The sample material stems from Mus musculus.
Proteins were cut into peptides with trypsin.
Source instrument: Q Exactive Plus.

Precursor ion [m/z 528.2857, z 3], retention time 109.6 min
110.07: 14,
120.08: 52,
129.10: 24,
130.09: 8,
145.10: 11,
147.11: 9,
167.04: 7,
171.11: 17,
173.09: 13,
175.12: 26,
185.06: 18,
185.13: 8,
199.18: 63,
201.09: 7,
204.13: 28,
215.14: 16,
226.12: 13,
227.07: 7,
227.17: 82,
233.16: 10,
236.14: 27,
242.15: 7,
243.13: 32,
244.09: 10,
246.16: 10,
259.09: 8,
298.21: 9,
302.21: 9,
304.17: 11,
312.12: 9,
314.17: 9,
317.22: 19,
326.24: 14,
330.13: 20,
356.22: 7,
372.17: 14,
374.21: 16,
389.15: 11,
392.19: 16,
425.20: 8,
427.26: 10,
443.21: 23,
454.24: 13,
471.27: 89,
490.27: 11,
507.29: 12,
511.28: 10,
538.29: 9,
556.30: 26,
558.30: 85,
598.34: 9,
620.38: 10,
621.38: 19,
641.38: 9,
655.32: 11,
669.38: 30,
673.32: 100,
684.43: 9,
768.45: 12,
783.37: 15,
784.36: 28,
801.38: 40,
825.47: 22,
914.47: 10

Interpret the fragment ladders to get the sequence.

The precursor has m/z 528.2857 and charge 3+, which gives a neutral mass of 1581.835 Da.

y ions read from the C-terminal end; the starting point is water plus a proton (19.018):
y1 175.12: +156.10 = R
y2 246.16: +71.04 = A
y3 374.21: +128.05 = Q
y4 471.27: +97.06 = P
y5 558.30: +87.03 = S
y6 673.32: +115.02 = D
y7 801.38: +128.06 = Q
y8 914.47: +113.09 = L/I
The whole peptide (MH+) lies 668.37 above the last y ion, matching a stretch of undetermined residues

b-ion series, N-terminus onward, starting at 1.007 (a proton):
b2 227.17: +226.16 = a gap consistent with L/I + L/I
b 598.34: +371.17 = a stretch of undetermined residues
b 669.38: +71.04 = A

Partial sequence: [gap 226.16][gap 371.17]ALQDSPQAR. Leu and Ile weigh the same, so both are written L.

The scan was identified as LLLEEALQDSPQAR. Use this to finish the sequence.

Gap 226.16 -> LL (226.168)
Gap 371.17 -> LEE (371.169)
Peptide mass: 1581.836 Da (calculated).

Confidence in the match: 0.99
Ions assigned: y1 +R (175.12), y2 +A (246.16), y3 +Q (374.21), y4 +P (471.27), y4++ (236.14), y5 +S (558.30), y6 +D (673.32), y7 +Q (801.38), y8 +L (914.47), b2 +LL (227.17), b5 +LEE (598.34), b6 +A (669.38), y4-NH3 (454.24), y6-H2O (655.32), y7-H2O (783.37), y7-NH3 (784.36), y7-H2O++ (392.19), a2 (199.18), a6 (641.38), internal-EA-CO (173.09), internal-AL (185.13), internal-EA (201.09), internal-LE-CO (215.14), internal-PQ (226.12), internal-LQ (242.15), internal-LE (243.13), internal-QD (244.09), internal-EE (259.09), internal-EEA-H2O (312.12), internal-EAL (314.17), internal-EEA (330.13), internal-LLE (356.22), internal-LEE (372.17), internal-LEEA (443.21)